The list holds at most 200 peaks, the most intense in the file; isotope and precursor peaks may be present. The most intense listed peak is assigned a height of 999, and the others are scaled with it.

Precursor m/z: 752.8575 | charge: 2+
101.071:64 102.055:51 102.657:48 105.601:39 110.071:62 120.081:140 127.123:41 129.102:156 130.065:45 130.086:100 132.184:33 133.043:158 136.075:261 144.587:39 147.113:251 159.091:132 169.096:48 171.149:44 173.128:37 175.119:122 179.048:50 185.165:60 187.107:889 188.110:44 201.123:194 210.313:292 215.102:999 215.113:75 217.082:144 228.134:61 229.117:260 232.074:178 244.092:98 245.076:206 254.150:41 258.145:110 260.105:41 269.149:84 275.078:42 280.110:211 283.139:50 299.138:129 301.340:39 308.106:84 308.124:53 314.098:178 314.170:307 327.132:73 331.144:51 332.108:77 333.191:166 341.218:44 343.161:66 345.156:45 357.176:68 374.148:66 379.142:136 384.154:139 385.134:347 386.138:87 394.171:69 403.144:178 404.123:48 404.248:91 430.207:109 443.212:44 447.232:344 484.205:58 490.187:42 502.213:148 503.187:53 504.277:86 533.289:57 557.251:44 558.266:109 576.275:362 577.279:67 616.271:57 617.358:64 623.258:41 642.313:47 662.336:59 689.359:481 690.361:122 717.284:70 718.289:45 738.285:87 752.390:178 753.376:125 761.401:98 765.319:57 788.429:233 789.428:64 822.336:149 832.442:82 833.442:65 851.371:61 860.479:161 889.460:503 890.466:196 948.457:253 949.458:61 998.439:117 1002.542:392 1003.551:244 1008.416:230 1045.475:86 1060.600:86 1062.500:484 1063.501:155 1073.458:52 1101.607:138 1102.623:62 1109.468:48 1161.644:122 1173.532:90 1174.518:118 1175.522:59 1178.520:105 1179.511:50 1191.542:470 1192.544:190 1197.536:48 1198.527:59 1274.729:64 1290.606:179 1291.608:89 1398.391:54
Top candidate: DVVENC[Carbamidomethyl]VLENWK
Match confidence: confident
Elemental formula: C65H101N17O22S; Intensity explained: 49%; Backbone bonds with an ion: 10 of 11; From protein: Protein transport protein Sec31A (LOC116289901, A0A6P8HC51); Measured neutral mass: 1503.700 Da; Residues the ladder does not order: D1-V2
Fragment assignments:
147.113	y1
333.191	y2
447.232	y3
576.275	y4
689.359	y5
788.429	y6
948.457	y7
1062.500	y8
1191.542	y9
1290.606	y10
215.102	b2
314.170	b3
443.212	b4
557.251	b5
717.284	b6
129.102	y1-H2O
130.086	y1-NH3
430.207	y3-NH3
558.266	y4-H2O
1045.475	y8-NH3
1173.532	y9-H2O
1174.518	y9-NH3
187.107	a2
201.123	int. VE-CO
229.117	int. VE
244.092	int. EN
260.105	int. C[Carbamidomethyl]V
275.078	int. NC[Carbamidomethyl]
343.161	int. VEN
357.176	int. LEN
374.148	int. NC[Carbamidomethyl]V
404.123	int. ENC[Carbamidomethyl]
503.187	int. VENC[Carbamidomethyl]
102.055	imm E
133.043	imm C(cam)
159.091	imm W
188.110	a2+i
577.279	y4+i
690.361	y5+i
718.289	b6+i
789.428	y6+i
949.458	y7+i
1063.501	y8+i
1175.522	y9-NH3+i
1192.544	y9+i
1291.608	y10+i

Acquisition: Origin (species): Actinia fragacea. The sample: material: nematocysts; extract: SDT buffer protein extract, trypsin digest. The digestion used trypsin. Source instrument: Q Exactive HF.